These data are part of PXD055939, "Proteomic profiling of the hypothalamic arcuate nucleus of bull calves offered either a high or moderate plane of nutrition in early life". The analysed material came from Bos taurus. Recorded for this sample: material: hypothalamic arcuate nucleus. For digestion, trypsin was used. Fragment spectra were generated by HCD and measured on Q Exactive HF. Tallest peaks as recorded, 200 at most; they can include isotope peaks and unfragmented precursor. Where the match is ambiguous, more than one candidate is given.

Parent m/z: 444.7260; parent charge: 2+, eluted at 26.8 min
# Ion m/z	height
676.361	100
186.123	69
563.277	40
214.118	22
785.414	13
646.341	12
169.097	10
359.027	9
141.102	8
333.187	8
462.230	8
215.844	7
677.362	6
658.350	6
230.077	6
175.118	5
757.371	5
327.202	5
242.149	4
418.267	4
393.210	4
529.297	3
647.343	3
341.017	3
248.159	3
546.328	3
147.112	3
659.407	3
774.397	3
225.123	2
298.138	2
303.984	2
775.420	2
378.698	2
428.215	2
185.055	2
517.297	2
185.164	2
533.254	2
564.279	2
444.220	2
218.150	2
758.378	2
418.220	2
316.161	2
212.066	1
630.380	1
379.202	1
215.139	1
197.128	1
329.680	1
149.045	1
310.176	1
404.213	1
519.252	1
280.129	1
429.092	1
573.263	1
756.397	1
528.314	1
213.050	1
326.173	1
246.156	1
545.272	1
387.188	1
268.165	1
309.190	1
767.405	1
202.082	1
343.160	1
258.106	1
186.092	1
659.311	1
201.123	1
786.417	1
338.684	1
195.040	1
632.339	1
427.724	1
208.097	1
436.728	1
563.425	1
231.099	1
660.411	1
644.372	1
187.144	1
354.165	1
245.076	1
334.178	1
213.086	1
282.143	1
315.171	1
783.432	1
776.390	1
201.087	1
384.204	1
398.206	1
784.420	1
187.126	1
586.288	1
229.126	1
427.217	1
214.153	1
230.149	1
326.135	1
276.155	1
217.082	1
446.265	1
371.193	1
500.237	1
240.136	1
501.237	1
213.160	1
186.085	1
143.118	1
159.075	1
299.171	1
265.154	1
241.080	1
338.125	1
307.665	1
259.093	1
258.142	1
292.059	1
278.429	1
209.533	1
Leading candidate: PDITEASR
Est. probability: 0.98
Runners-up: none
Chemical formula: C36H61N11O15; Matched intensity: 40%; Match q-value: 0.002; Source protein: Lactoylglutathione lyase (LOC101905254, A0A3Q1LS06); Termini: one end was not made by the enzyme; Stretches of unproven order: P1-D2, A6-S7
Peak identities:
159.075	AS internal
175.118	y1
187.144	IT-CO internal
197.128	IT-H2O internal
201.087	EA internal
213.086	b2
215.139	IT internal
231.099	TE internal
282.143	y5^2+
316.161	y3-NH3
326.173	b3
329.680	y6-H2O^2+
333.187	y3
338.684	y6^2+
387.188	y7-H2O^2+
427.217	b4
444.220	y4-H2O
462.230	y4
545.272	y5-H2O
563.277	y5
564.279	y5 13C
658.350	y6-H2O
676.361	y6
677.362	y6 13C